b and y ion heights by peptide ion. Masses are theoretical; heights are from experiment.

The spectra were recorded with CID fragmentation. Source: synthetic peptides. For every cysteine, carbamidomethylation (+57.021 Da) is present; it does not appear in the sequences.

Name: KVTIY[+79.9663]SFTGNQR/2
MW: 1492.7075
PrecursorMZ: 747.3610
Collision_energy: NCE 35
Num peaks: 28
228.171 5 b2
303.178 5 y2
329.218 7 b3
386.686 1 b6++
417.220 5 y3
442.302 9 b4
474.242 34 y4
510.744 1 b8++
526.714 3 y8++
539.254 2 b9++
575.290 28 y5
583.255 5 y9++
633.779 19 y10++
660.305 3 b11++
683.314 10 y11++
685.332 9 b5
722.358 21 y6
772.364 4 b6
809.390 40 y7
919.432 9 b7
1020.480 12 b8
1052.420 85 y8
1077.502 3 b9
1165.504 35 y9
1191.545 7 b10
1266.551 100 y10
1319.603 5 b11
1365.620 19 y11

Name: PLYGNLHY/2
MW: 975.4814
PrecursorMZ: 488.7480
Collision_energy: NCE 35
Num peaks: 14
182.081 7 y1
211.144 25 b2
319.140 6 y2
374.207 8 b3
398.211 41 b7++
431.229 1 b4
432.224 3 y3
440.222 2 y7++
546.267 2 y4
603.289 22 y5
658.356 8 b6
766.352 100 y6
795.415 5 b7
879.436 10 y7

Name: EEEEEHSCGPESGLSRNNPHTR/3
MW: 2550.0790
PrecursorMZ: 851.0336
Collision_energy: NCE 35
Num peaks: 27
259.092 3 b2
369.686 6 y6++
388.135 3 b3
510.278 5 y4
547.794 3 y9++
576.305 4 y10++
619.821 21 y11++
624.321 5 y5
684.342 1 y12++
732.869 12 y13++
738.364 8 y6
761.379 38 y14++
783.279 8 b6
785.802 3 b14++
829.318 26 b15++
841.395 29 y15++
870.311 6 b7
884.911 100 y16++
953.440 62 y17++
964.390 4 b17++
1017.962 19 y18++
1021.411 4 b18++
1030.342 1 b8
1069.938 1 b19++
1138.467 4 b20++
1147.004 6 y20++
1313.459 4 b11

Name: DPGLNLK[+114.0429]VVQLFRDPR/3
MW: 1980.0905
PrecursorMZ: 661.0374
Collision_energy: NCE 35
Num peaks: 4
272.172 26 y2
797.957 15 b13++
799.960 4 y12++
855.470 100 b14++